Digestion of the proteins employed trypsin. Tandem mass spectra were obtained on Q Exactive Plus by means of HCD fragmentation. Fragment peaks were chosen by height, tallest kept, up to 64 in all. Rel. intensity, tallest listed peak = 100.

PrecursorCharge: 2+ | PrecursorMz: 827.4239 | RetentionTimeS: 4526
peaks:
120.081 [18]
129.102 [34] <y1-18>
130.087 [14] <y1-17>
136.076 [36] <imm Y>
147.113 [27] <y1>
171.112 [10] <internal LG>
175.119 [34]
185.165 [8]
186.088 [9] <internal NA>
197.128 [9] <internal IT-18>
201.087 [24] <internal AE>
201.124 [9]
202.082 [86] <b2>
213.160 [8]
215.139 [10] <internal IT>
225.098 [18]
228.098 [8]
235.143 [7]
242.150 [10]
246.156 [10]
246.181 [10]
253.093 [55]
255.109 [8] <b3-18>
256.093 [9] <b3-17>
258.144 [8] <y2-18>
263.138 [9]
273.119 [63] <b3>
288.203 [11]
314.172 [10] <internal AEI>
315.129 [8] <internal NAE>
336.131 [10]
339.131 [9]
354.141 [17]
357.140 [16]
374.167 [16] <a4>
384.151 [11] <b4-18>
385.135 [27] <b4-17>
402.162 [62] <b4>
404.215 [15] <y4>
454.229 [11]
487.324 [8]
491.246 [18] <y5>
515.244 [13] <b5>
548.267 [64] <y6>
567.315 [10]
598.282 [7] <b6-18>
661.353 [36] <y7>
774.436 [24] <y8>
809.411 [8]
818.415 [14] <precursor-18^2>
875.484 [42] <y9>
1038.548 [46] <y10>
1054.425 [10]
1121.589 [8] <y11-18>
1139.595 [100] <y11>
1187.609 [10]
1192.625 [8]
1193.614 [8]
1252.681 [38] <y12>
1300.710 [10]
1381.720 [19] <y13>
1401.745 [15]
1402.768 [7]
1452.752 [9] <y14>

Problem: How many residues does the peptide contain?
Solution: A total of 16 residues.

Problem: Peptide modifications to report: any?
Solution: Negative.

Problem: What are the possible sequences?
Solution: SNAEITYTLLGSGAEK - secure

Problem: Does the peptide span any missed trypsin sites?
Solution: No.

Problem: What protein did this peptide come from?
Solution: Protocadherin Fat 1 (FAT1, Q14517), residues 3054 to 3069.